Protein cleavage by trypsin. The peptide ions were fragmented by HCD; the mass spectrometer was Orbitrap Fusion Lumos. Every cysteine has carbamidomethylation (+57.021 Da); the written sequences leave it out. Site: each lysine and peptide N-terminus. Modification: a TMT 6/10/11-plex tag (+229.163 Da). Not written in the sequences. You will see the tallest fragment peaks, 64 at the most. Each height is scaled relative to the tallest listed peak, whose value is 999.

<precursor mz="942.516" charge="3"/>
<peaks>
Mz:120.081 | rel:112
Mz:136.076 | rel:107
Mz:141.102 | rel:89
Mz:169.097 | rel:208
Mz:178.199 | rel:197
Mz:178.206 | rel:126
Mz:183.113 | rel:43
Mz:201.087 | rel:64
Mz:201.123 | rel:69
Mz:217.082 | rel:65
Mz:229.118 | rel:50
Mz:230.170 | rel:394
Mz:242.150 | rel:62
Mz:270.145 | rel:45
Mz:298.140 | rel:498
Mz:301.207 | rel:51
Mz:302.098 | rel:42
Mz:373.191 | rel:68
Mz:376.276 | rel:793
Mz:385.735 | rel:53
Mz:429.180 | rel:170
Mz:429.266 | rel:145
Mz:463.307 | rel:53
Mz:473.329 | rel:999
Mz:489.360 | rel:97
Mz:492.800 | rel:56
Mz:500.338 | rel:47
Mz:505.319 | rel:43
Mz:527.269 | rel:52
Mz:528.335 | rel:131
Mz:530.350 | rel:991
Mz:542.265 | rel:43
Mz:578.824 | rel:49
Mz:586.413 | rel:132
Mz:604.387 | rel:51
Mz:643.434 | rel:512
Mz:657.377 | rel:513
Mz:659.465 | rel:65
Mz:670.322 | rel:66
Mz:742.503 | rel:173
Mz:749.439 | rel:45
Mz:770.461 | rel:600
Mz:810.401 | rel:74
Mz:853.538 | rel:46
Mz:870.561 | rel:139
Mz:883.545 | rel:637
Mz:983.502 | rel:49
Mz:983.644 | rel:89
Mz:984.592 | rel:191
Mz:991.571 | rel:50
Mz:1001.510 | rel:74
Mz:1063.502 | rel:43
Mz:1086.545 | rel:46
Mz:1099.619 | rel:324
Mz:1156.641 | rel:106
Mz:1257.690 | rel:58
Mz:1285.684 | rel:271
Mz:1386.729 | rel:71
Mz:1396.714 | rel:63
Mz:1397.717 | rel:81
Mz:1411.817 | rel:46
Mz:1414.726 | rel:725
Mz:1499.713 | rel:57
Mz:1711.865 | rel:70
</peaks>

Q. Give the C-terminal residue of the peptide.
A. K, that is, lysine.

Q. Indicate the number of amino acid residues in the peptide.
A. 22 residues in total.

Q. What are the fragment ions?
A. internal PA-CO = 141.102 | internal PA = 169.097 | internal AE = 201.087 | internal VE-CO = 201.123 | internal TD = 217.082 | internal VE = 229.118 | tag ion = 230.170 | internal IQ = 242.150 | internal EPA = 298.140 | b1 = 301.207 | internal DGE = 302.098 | internal MIQ = 373.191 | y1 = 376.276 | internal PAEM = 429.180 | b2 = 429.266 | y2 = 473.329 | a3 = 500.338 | b3 = 528.335 | y3 = 530.350 | internal PAEMI = 542.265 | y4 = 643.434 | b4 = 657.377 | internal PAEMIQ = 670.322 | y5 = 742.503 | b5 = 770.461 | y6-NH3 = 853.538 | y6 = 870.561 | b6 = 883.545 | y7 = 983.644 | b7 = 984.592 | b8 = 1099.619 | b9 = 1156.641 | a10 = 1257.690 | b10 = 1285.684 | a11 = 1386.729 | b11-H2O = 1396.714 | b11-H2O 13C = 1397.717 | y11 = 1411.817 | b11 = 1414.726 | b14 = 1711.865

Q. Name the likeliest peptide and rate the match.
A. AQVEIITDGEEPAEMIQVLGPK
Probability correct: 0.99

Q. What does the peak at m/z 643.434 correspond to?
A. Ion y4 is the peak at m/z 643.434: the last 4 residues (LGPK), charge 1+.

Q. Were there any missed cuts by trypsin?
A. Count: 0.

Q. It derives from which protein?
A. Macrophage-capping protein (Capg, P24452), residues 208 to 229.

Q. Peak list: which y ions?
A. y1, y2, y3, y4, y5, y6, y7 and y11.